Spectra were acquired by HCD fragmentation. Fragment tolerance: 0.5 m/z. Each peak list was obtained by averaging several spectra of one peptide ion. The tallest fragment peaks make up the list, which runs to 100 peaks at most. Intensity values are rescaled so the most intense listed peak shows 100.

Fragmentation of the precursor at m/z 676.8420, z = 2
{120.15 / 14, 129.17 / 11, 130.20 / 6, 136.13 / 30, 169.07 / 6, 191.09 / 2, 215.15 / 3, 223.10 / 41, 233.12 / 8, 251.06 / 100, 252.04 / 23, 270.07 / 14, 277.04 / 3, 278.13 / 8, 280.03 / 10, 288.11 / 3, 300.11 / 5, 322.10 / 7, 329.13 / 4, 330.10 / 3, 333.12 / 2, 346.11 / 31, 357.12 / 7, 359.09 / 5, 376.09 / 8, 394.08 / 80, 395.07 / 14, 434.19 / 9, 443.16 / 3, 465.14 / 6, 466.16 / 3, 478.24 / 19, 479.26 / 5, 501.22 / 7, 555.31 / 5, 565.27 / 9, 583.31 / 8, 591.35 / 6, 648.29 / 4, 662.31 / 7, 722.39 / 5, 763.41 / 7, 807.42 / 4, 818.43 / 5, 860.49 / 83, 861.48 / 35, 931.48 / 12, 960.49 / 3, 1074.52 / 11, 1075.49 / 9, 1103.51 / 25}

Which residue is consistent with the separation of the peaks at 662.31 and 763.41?
Observed 101.10, residue mass 101.05, matched to threonine (T).

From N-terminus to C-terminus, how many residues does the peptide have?
The peptide is 12 residues long.

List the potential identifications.
- DYDVPTAISLMK, firm, 99%

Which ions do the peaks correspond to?
m/z 278.13: y2
m/z 478.24: y4
m/z 591.35: y5
m/z 662.31: y6
m/z 763.41: y7
m/z 860.49: y8
m/z 1074.52: y10
m/z 394.08: b3
m/z 129.17: y1-H2O
m/z 376.09: b3-H2O
m/z 251.06: a2
m/z 465.14: a4
m/z 136.13: imm Y
m/z 395.07: b3 M+1
m/z 479.26: y4 M+1
m/z 861.48: y8 M+1

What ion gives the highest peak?
m/z 251.06 is due to a2, that is, the first 2 residues (DY), charge 1+, minus CO.